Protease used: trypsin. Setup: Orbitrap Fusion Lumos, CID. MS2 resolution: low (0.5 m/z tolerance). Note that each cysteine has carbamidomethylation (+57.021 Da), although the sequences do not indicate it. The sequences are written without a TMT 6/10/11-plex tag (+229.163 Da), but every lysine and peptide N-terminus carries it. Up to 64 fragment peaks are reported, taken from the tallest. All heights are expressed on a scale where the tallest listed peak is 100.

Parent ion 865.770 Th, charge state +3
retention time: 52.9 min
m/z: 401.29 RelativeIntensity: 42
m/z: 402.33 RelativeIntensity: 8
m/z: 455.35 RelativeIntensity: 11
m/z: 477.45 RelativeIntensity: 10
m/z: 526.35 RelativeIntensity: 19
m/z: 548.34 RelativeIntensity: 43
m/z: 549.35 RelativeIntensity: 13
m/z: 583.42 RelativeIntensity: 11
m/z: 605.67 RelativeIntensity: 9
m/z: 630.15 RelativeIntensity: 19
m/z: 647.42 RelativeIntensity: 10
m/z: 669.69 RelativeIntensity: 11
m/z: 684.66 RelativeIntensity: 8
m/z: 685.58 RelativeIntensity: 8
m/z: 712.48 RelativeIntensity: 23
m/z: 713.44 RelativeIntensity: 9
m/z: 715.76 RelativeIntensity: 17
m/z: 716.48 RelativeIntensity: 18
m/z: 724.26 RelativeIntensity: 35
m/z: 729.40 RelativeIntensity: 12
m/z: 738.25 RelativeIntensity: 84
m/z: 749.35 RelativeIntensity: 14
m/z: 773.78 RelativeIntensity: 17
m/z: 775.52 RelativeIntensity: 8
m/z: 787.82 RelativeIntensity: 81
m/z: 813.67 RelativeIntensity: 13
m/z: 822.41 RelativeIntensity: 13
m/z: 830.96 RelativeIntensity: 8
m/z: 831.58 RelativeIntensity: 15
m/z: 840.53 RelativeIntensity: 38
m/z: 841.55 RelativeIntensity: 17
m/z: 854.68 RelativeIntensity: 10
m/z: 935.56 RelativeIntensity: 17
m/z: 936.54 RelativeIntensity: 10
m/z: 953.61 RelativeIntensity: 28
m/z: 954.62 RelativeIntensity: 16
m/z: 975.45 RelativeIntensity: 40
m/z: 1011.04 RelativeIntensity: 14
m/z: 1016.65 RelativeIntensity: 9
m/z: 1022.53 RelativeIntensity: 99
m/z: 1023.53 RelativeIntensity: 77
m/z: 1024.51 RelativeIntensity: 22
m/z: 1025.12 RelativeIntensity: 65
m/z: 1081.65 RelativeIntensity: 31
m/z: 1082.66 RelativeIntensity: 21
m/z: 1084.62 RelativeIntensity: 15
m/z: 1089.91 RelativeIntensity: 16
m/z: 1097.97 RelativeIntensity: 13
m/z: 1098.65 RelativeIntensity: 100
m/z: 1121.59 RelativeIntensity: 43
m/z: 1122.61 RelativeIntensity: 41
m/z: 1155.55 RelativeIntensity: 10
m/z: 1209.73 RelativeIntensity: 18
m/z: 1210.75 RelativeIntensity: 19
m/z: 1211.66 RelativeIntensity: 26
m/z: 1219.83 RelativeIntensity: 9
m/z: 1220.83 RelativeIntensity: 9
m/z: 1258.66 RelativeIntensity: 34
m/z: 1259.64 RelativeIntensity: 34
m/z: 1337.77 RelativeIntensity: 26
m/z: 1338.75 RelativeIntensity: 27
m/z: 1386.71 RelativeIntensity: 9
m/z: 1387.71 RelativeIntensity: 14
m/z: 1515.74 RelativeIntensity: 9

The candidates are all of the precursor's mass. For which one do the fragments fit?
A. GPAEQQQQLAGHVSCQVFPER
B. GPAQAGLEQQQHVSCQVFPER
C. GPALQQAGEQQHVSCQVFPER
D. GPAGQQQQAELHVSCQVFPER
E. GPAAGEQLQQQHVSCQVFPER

It's E: GPAAGEQLQQQHVSCQVFPER. Matched b and y ions per candidate: 23 for A, 24 for B, 23 for C, 19 for D and 27 for E.

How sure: confident, 99%
Identified fragments: 401.29: y3 | 548.34: y4 | 647.42: y5 | 775.52: y6 | 1022.53: y8 | 1121.59: y9 | 1258.66: y10 | 630.15: y10^2 | 1386.71: y11 | 1155.55: y20^2 | 455.35: b3 | 526.35: b4 | 583.42: b5 | 712.48: b6 | 840.53: b7 | 953.61: b8 | 477.45: b8^2 | 1081.65: b9 | 1209.73: b10 | 605.67: b10^2 | 1337.77: b11 | 669.69: b11^2 | 787.82: b13^2 | 830.96: b14^2 | 975.45: b16^2 | 738.25: b12^2 or y19^3 | 935.56: y7 or b8-H2O | 402.33: y3+i | 549.35: y4+i | 713.44: b6+i | 841.55: b7+i | 954.62: b8+i | 1023.53: y8+i | 1082.66: b9+i | 1259.64: y10+i | 1338.75: b11+i